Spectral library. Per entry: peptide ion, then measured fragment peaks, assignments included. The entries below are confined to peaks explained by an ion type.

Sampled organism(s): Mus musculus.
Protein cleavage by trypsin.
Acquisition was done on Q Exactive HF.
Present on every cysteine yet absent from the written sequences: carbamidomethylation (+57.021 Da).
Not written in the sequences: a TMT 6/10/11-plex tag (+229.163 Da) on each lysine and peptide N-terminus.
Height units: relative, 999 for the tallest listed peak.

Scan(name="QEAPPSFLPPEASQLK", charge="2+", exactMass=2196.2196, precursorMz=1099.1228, peaks={230.1705: (999, "whole tag"), 487.2722: (662, "b2"), 376.2760: (650, "y1"), 558.3094: (490, "b3"), 358.2292: (325, "b1"), 459.2772: (180, "a2"), 530.3146: (151, "a3"), 330.2342: (149, "a1"), 1001.5856: (122, "y7"), 489.3597: (105, "y2"), 704.4532: (104, "y4"), 986.5159: (98, "b7"), 542.2978: (96, "int(PPSFL)"), 429.2136: (94, "int(PPSF)"), 120.0812: (91, "imm F"), 775.4897: (84, "y5"), 958.5231: (82, "a7"), 655.3630: (80, "b4"), 839.4477: (61, "b6"), 617.4202: (59, "y3"), 1082.5796: (53, "b8-NH3"), 227.1033: (44, "int(PE)"), 395.1945: (42, "int(EAPP)"), 968.5096: (39, "b7-H2O"), 282.1456: (37, "int(PPS)"), 1081.6151: (37, "y8-NH3"), 201.0875: (35, "int(EA)"), 610.2865: (35, "int(PPEASQ)"), 185.0926: (35, "int(PS)"), 549.8239: (35, "y8^2")})
Posterior probability: 99%

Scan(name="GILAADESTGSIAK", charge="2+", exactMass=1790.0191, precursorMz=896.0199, peaks={230.1704: (999, "whole tag"), 400.2759: (669, "b2"), 513.3605: (552, "b3"), 287.1919: (547, "b1"), 372.2811: (487, "a2"), 376.2760: (476, "y1"), 447.3131: (434, "y2"), 770.4623: (418, "b6"), 584.3978: (400, "b4"), 704.4532: (146, "y5"), 655.4347: (144, "b5"), 485.3655: (114, "a3"), 259.1972: (114, "a1"), 899.5059: (114, "b7"), 1021.5745: (102, "y8"), 560.3976: (101, "y3"), 892.5322: (95, "y7"), 805.4984: (87, "y6"), 1231.6406: (78, "b11"), 647.4305: (75, "y4"), 1279.6809: (74, "y11 13C"), 1278.6749: (72, "y11"), 1136.6019: (69, "y9"), 986.5362: (60, "b8"), 556.4035: (57, "a4"), 1208.6448: (57, "y10 13C"), 1207.6428: (56, "y10"), 1003.5638: (49, "y8-H2O"), 1391.7526: (48, "y12"), 1213.6238: (48, "b11-H2O"), 1203.6396: (42, "a11"), 1145.6057: (39, "b10 13C"), 1144.6025: (36, "b10"), 871.5071: (33, "a7"), 627.4401: (32, "a5"), 185.1287: (28, "int(LA)"), 245.0771: (28, "int(DE)"), 1069.5707: (26, "b9-H2O"), 874.5126: (17, "y7-H2O"), 959.5422: (16, "a8 13C"), 958.5430: (16, "a8")})
Posterior probability: 99%